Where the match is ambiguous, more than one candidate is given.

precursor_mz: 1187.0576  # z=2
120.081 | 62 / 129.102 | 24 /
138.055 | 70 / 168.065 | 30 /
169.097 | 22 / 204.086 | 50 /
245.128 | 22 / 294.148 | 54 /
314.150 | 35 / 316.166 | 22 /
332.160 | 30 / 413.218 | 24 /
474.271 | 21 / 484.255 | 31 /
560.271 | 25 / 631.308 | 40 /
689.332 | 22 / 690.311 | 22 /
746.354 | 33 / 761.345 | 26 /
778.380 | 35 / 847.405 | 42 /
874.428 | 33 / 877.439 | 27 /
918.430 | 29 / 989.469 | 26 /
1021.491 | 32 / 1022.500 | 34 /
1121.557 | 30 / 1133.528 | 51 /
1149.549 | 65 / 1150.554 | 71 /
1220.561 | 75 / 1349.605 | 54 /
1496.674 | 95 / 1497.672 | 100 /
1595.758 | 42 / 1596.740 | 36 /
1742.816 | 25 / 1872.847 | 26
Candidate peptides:
- APFSVEFVFESGSAATGGNQASGR [0.99]
Chemical formula: C103H153N29O36
Calculated monoisotopic mass: 2372.1033 Da
Precursor error: -1.1 ppm
Bond coverage: 13 of 23
Protein's organism: Mus musculus
Labelled peaks:
120.081 | 62 (imm(F)) / 129.102 | 24 (?) /
138.055 | 70 (?) / 168.065 | 30 (?) /
169.097 | 22 (b2+) / 204.086 | 50 (?) /
245.128 | 22 (int. PF) / 294.148 | 54 (?) /
314.150 | 35 (int. PFS-H2O) / 316.166 | 22 (b3+) /
332.160 | 30 (int. PFS) / 413.218 | 24 (?) /
474.271 | 21 (?) / 484.255 | 31 (b5-H2O+) /
560.271 | 25 (int. PFSVE) / 631.308 | 40 (b6+) /
689.332 | 22 (y7+) / 690.311 | 22 (?) /
746.354 | 33 (y8+) / 761.345 | 26 (?) /
778.380 | 35 (b7+) / 847.405 | 42 (y9+) /
874.428 | 33 (?) / 877.439 | 27 (b8+) /
918.430 | 29 (y10+) / 989.469 | 26 (y11+) /
1021.491 | 32 (?) / 1022.500 | 34 (?) /
1121.557 | 30 (?) / 1133.528 | 51 (y13+) /
1149.549 | 65 (?) / 1150.554 | 71 (?) /
1220.561 | 75 (y14+) / 1349.605 | 54 (y15+) /
1496.674 | 95 (y16+) / 1497.672 | 100 (y16+ iso1) /
1595.758 | 42 (y17+) / 1596.740 | 36 (?) /
1742.816 | 25 (y18+) / 1872.847 | 26 (?)

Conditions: The sample was sourced from Mus musculus. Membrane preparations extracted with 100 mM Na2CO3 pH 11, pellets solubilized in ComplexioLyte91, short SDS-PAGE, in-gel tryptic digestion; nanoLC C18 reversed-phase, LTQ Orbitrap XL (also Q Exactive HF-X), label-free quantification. Experimental condition: genotype: wild type; material: lung; extract: integral membrane fraction (carbonate-extracted); time: adult. For digestion, trypsin was used.